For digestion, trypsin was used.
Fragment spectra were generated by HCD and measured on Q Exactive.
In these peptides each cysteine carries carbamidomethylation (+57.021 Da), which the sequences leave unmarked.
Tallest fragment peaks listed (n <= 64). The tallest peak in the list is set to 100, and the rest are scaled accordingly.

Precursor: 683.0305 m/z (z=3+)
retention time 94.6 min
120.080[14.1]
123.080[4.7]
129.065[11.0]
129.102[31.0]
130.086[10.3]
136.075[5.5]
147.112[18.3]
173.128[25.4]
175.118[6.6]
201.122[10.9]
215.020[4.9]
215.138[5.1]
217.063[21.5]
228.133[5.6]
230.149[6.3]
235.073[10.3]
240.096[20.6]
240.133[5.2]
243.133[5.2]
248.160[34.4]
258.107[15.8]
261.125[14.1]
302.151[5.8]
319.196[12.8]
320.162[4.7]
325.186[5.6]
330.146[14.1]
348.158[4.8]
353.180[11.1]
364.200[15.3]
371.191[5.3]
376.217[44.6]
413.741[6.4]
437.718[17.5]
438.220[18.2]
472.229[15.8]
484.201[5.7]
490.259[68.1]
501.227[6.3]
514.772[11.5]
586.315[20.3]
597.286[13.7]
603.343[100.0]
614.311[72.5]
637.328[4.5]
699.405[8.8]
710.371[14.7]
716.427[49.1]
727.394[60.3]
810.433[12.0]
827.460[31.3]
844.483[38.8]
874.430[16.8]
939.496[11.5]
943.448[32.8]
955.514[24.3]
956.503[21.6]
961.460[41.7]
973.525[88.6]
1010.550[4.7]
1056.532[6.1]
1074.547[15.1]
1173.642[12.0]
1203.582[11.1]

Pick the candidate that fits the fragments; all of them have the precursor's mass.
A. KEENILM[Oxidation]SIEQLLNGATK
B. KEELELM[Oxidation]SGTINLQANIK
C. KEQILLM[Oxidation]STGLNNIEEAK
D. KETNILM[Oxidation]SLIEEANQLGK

It is A, KEENILM[Oxidation]SIEQLLNGATK.

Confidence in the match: near certain, 99%
Annotation: 129.065 = int. GA; 129.102 = y1-H2O; 130.086 = y1-NH3; 147.112 = y1; 173.128 = int. SI-CO; 201.122 = int. SI; 215.138 = int. IE-CO; 217.063 = int. M[Oxidation]S-H2O; 228.133 = int. NI; 230.149 = a2; 235.073 = int. M[Oxidation]S; 240.096 = int. EQ-H2O; 240.133 = b2-H2O; 243.133 = int. IE; 248.160 = y2; 258.107 = int. EQ; 261.125 = int. LM[Oxidation]; 319.196 = y3; 330.146 = int. LM[Oxidation]S-H2O; 348.158 = int. LM[Oxidation]S; 353.180 = int. IEQ-H2O; 364.200 = b6^2; 371.191 = int. IEQ; 376.217 = y4; 413.741 = y8-H2O^2; 437.718 = b7^2; 438.220 = b7^2 13C; 472.229 = b8-H2O^2; 484.201 = b4-NH3; 490.259 = y5; 501.227 = b4; 586.315 = y6-NH3; 597.286 = b5-NH3; 603.343 = y6; 614.311 = b5; 699.405 = y7-NH3; 710.371 = b6-NH3; 716.427 = y7; 727.394 = b6; 810.433 = b7-CH4SO; 827.460 = y8-NH3; 844.483 = y8; 874.430 = b7; 943.448 = b8-H2O; 955.514 = y9-H2O; 956.503 = y9-NH3; 961.460 = b8; 973.525 = y9; 1010.550 = b9-CH4SO; 1056.532 = b9-H2O; 1074.547 = b9; 1173.642 = y11; 1203.582 = b10